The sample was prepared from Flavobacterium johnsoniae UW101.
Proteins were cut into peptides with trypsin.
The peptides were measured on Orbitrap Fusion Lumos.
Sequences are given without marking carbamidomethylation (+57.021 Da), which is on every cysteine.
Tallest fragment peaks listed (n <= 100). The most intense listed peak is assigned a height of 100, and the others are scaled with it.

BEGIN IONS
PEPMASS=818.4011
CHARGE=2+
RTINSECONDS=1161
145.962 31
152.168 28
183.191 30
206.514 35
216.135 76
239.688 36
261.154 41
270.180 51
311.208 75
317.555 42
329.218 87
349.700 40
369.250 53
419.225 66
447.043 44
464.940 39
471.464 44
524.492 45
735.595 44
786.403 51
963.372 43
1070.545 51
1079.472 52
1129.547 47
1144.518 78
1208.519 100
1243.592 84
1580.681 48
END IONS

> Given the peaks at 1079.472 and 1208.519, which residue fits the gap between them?
That is a gap of 129.047, so it matches glutamate (E) (residue mass 129.043).

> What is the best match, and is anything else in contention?
SKLVEQQQEM[+15.9949]GTNK
Confidence in the match: 99%

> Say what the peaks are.
b(2) 216.135
y(2) 261.154
b(3)-H2O 311.208
b(3) 329.218
y(4) 419.225
p-CH4SO^2 786.403
b(9) 1070.545
y(9) 1079.472
y(10)-CH4SO 1144.518
y(10) 1208.519
y(11)-CH4SO 1243.592

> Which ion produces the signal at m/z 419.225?
Ion: y(4). m/z: 419.225. Corresponds to the last 4 residues (GTNK), charge 1+.